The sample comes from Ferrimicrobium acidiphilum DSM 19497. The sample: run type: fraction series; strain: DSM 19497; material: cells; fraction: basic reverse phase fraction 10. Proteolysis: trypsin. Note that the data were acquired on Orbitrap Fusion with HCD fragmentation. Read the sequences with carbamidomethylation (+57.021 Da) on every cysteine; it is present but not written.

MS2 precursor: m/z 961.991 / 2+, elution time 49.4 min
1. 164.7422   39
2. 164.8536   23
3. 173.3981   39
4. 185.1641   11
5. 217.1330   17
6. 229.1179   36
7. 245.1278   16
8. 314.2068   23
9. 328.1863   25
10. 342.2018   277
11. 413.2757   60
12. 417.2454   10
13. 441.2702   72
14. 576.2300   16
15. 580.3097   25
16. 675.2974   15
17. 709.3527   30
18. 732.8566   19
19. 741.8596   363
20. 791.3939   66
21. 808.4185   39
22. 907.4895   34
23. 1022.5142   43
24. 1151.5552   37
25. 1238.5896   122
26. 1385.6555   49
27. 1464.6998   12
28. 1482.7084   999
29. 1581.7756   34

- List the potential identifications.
  LDIVPFSEDVVEYLER, almost certain, 99%

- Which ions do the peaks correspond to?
  int(PF-CO)	217.1330
b2	229.1179
int(PF)	245.1278
a3	314.2068
int(DIV)	328.1863
b3	342.2018
a4	413.2757
y3	417.2454
b4	441.2702
int(PFSED)	576.2300
y4	580.3097
int(PFSEDV)	675.2974
y5	709.3527
y12-H2O^2+	732.8566
y12^2+	741.8596
y13^2+	791.3939
y6	808.4185
y7	907.4895
y8	1022.5142
y9	1151.5552
y10	1238.5896
y11	1385.6555
y12-H2O	1464.6998
y12	1482.7084
y13	1581.7756

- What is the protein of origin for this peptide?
  Transcription termination/antitermination protein NusA (nusA, A0A0D8FWS4), residues 251 to 266.

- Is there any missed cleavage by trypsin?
  No.